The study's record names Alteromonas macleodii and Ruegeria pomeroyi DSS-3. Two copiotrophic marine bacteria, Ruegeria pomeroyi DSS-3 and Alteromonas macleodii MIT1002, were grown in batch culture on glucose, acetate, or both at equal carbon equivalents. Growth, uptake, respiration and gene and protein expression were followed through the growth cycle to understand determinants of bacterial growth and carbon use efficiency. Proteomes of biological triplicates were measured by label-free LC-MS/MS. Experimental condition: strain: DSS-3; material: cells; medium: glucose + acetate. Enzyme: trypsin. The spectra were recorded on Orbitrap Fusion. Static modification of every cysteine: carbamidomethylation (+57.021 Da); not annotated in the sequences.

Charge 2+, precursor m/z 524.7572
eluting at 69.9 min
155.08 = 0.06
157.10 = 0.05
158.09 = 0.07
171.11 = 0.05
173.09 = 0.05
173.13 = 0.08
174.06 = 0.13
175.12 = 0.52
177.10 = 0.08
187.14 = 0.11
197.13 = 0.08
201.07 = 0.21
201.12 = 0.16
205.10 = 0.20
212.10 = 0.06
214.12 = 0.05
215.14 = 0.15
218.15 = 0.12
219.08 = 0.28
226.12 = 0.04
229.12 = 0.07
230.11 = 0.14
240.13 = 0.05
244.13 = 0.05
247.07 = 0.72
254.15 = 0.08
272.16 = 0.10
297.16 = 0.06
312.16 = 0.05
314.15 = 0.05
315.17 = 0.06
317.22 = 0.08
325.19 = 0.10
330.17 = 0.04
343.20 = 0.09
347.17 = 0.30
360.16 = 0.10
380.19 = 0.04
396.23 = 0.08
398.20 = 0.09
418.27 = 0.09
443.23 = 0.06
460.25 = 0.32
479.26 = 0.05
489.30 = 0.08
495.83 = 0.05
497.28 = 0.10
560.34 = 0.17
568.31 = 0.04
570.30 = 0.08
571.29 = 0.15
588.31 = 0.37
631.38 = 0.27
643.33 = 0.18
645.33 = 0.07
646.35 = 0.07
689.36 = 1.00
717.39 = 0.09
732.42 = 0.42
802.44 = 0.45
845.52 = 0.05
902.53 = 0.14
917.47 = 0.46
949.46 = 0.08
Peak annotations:
ion	m/z
y1-NH3	158.09
internal-LG	171.11
y1	175.12
internal-IT-CO	187.14
internal-IT-H2O	197.13
internal-DI-CO	201.12
internal-TQ-H2O	212.10
internal-IT	215.14
a2	219.08
internal-DI	229.12
internal-TQ	230.11
b2	247.07
internal-DIT-H2O	312.16
internal-ITQ-H2O	325.19
internal-DIT	330.17
internal-ITQ	343.20
y3	347.17
b3	360.16
y4	460.25
y5-H2O	570.30
y5-NH3	571.29
y5	588.31
y6	689.36
y7	802.44
y8	917.47
Interpretation: MDITQLGDR [99%]
Molecular formula: C42H73N13O16S
Calculated mass: 1047.5019 Da
Precursor error: -2.0 ppm
Intensity explained: 61%
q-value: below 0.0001
Protein match: LAO/AO transport system ATPase (SPO0973, Q5LUT0)
Species: Ruegeria pomeroyi
Neutral mass: 1047.500 Da